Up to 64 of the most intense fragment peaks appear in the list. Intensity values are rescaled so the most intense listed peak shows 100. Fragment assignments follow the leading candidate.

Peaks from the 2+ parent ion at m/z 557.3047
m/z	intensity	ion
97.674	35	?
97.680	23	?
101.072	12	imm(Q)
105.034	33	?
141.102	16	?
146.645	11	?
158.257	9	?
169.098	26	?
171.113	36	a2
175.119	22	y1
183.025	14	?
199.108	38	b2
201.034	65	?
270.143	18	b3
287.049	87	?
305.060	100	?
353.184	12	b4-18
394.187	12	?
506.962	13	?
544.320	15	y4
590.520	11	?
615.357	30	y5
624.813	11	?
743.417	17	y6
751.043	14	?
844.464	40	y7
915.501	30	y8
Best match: TPATQAQLQR, probability 0.99
Modified residues: none; Mass error: +0.9 ppm; Share of listed intensity explained: 36%; Cleavages seen: 6 of 9; Protein: Pentacotripeptide-repeat region of PRORP domain-containing protein (LtaPh_2017200, A0A640KET7); Location: 980-989; Taxon: Leishmania tarentolae

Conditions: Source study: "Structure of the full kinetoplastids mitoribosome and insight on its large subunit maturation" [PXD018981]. The study covers Leishmania tarentolae and Trypanosoma cruzi cruzi. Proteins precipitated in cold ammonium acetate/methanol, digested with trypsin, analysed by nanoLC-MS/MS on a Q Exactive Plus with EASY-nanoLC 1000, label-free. Proteins were cut into peptides with trypsin. Fragmentation was done with HCD.